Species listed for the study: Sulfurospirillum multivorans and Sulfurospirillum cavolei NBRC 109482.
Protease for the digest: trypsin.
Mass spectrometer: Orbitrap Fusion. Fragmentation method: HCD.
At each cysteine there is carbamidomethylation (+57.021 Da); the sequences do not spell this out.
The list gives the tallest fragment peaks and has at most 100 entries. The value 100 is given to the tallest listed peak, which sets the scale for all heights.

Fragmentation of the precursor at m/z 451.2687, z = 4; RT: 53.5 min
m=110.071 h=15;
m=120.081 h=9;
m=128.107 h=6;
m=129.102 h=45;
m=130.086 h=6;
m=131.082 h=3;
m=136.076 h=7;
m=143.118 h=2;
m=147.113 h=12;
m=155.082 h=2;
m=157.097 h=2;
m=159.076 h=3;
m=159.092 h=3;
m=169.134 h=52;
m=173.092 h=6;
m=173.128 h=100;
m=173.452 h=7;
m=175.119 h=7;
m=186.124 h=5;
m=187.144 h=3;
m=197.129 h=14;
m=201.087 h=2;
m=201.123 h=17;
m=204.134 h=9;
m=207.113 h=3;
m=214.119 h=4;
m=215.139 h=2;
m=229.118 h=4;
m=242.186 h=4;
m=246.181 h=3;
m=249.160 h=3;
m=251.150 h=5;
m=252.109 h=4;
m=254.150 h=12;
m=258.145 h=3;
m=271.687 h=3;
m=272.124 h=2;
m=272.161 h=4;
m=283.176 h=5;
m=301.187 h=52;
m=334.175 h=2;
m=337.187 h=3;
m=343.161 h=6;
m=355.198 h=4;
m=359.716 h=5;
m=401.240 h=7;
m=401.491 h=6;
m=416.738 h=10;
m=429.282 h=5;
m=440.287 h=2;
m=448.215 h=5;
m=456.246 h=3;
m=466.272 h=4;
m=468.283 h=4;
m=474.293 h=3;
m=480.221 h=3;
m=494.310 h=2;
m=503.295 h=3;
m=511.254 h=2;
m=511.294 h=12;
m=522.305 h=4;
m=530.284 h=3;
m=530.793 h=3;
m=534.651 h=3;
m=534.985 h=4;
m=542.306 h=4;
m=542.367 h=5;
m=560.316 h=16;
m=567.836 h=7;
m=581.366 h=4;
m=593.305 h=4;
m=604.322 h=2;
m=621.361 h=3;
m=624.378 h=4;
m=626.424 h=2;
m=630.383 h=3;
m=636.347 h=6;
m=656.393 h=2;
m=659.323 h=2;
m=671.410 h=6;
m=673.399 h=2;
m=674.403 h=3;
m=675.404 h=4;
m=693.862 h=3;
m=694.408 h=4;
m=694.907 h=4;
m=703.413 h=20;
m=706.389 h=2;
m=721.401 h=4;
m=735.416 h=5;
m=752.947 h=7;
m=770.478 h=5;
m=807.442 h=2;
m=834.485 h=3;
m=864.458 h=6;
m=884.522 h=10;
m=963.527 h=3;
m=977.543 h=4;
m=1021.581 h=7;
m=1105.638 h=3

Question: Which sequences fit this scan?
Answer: SIPVGTILHNVELKPGK [secure, 99%]

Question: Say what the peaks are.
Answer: 110.071 (imm H), 129.102 (y1-H2O), 130.086 (y1-NH3), 131.082 (int. GT-CO), 147.113 (y1), 155.082 (int. PG), 159.076 (int. GT), 169.134 (int. PV-CO), 173.128 (a2), 186.124 (y2-H2O), 187.144 (int. TI-CO), 197.129 (int. PV), 201.123 (b2), 204.134 (y2), 214.119 (int. NV), 215.139 (int. TI), 229.118 (int. VE), 242.186 (int. LK), 251.150 (int. LH), 252.109 (int. HN), 254.150 (int. PVG), 271.687 (y5++), 272.161 (int. GTI), 283.176 (y3-H2O), 301.187 (y3), 343.161 (int. NVE), 355.198 (int. PVGT), 401.240 (y15++++), 401.491 (y15++++ iso1), 429.282 (y4), 456.246 (int. NVEL), 468.283 (int. ELKP), 480.221 (int. HNVE), 511.294 (y9++), 534.651 (y15+++), 534.985 (y15+++ iso1), 542.367 (y5), 567.836 (y10++), 581.366 (int. PVGTIL), 624.378 (y11++), 671.410 (y6), 694.408 (y13-H2O++), 694.907 (y13-H2O++ iso1), 703.413 (y13++), 752.947 (y14++), 770.478 (y7), 884.522 (y8), 1021.581 (y9)
Likely interfering peptide: VGTAEAFIGTLNR, charge 3, m/z 450.25; its peaks: 157.097 (b2), 175.119 (y1), 258.145 (b3), 503.295 (y4), 560.316 (y5), 673.399 (y6)